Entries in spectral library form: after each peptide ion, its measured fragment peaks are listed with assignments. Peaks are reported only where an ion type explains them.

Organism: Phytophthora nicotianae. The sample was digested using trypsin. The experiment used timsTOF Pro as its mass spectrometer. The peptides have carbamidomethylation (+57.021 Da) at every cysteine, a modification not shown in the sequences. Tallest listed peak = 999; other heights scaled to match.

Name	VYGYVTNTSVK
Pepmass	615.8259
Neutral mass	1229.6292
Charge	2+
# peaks
235.145 : 43 a2; 263.140 : 18 b2; 320.163 : 48 b3; 384.156 : 27 int. YGY; 455.232 : 57 a4; 483.225 : 30 b4; 548.308 : 24 y5; 649.354 : 174 y6; 748.422 : 341 y7; 911.486 : 116 y8;
968.510 : 999 y9; 1113.567 : 13 y10-H2O; 1131.570 : 302 y10; 1230.636 : 179 p
Estimated confidence: 0.99

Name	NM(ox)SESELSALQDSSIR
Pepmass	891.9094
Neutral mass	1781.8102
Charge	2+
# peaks
460.149 : 27 b4-H2O; 478.166 : 22 b4; 547.189 : 22 b5-H2O; 565.198 : 11 b5; 577.297 : 13 y5; 676.224 : 26 b6-H2O; 694.235 : 20 b6; 705.356 : 41 y6; 789.311 : 14 b7-H2O; 807.318 : 59 b7;
818.440 : 65 y7; 859.918 : 12 p-CH4SO^2; 883.403 : 66 p-NH3^2; 889.487 : 70 y8; 947.386 : 12 b9-H2O; 976.512 : 85 y9; 1078.482 : 12 b10; 1089.583 : 36 y10; 1206.540 : 11 b11; 1218.638 : 16 y11;
1305.664 : 32 y12; 1521.766 : 15 y14; 1782.824 : 999 p
Estimated confidence: 0.99

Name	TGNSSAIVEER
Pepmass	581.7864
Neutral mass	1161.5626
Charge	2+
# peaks
429.170 : 39 b5-H2O; 433.203 : 132 y3; 500.214 : 43 b6-H2O; 515.236 : 34 y4-NH3; 518.222 : 57 b6; 532.274 : 407 y4; 631.302 : 34 b7; 645.358 : 459 y5; 713.353 : 30 b8-NH3; 716.394 : 596 y6;
803.425 : 693 y7; 873.447 : 30 y8-NH3; 890.462 : 999 y8; 986.481 : 166 y9-H2O; 1004.494 : 122 y9; 1043.494 : 57 y10-H2O; 1061.518 : 41 y10; 1162.569 : 602 p
Estimated confidence: 0.99

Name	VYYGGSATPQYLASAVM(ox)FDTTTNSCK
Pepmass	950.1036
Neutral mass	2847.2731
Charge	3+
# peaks
537.234 : 78 y9^2; 609.264 : 137 y5; 660.288 : 248 y11^2; 680.307 : 75 b7-H2O; 698.316 : 128 b7; 739.324 : 104 y13^2; 781.353 : 144 b8-H2O; 799.364 : 405 b8; 811.357 : 168 y7; 831.378 : 65 y15^2;
926.390 : 429 y8; 1024.475 : 171 b10; 1073.458 : 501 y9; 1183.540 : 77 y22^2; 1187.533 : 372 b11; 1220.497 : 751 y10; 1300.619 : 460 b12; 1371.656 : 494 b13; 1390.621 : 124 y12; 1440.672 : 315 b14-H2O;
1458.686 : 237 b14; 1511.714 : 930 b15-H2O; 1529.740 : 145 b15; 1548.671 : 237 y14; 1628.790 : 175 b16; 1775.821 : 91 b17; 1824.834 : 76 y16; 1985.923 : 92 y18-CH4SO; 2049.944 : 999 y18; 2323.073 : 96 b22-H2O;
2423.086 : 253 y23; 2568.120 : 92 y24-H2O; 2586.137 : 495 y24
Estimated confidence: 0.99